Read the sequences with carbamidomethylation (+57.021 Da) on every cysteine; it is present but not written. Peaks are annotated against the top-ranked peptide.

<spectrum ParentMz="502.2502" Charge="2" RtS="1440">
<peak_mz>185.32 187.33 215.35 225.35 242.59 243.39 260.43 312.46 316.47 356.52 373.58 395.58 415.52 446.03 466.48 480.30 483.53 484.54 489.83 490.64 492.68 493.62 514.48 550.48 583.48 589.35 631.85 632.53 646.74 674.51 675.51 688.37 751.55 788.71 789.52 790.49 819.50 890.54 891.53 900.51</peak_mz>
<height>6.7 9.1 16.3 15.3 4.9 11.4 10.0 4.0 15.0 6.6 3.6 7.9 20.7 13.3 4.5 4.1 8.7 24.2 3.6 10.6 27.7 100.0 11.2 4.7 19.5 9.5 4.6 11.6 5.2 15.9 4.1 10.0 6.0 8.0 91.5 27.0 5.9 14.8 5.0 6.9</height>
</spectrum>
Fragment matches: {"y1+ +R[Label:13C(6)15N(4)]": 185.32, "y2+ +M": 316.47, "y3+ +V": 415.52, "y4+ +V": 514.48, "y5+ +C": 674.51, "y6+ +D": 789.52, "y6++": 395.58, "y7+ +T": 890.54, "y7++": 446.03, "b2+ +LT": 215.35, "b5+ +DCV": 589.35, "b6+ +V": 688.37, "b7+ +M": 819.50, "b3-H2O+": 312.46, "a2+": 187.33, "prec-H2O++": 493.62, "y5+ isotope": 675.51, "y6+ isotope": 790.49, "y7+ isotope": 891.53}
ID: LTDCVVMR[Label:13C(6)15N(4)]
ID confidence: near certain
PTMs: a heavy SILAC label on R8
Monoisotopic mass: 1002.4866 Da
Bond coverage: 7 of 7
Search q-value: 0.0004
Precursor neutral mass: 1002.486 Da

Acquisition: Derived from Homo sapiens. SILAC heavy/light cells mixed, anti-FLAG iChIP, short SDS-PAGE cut into 6 gel pieces, in-gel trypsin digestion; nano-LC C18 reversed phase on LTQ Orbitrap Velos. Sample details: strain: HCT116; material: cells; treatment: anti-FLAG immunoprecipitation (iChIP of p16INK4A locus). Digestion enzyme: trypsin. These are CID spectra acquired on LTQ Orbitrap Velos. Fragment m/z values are accurate only to about 0.5.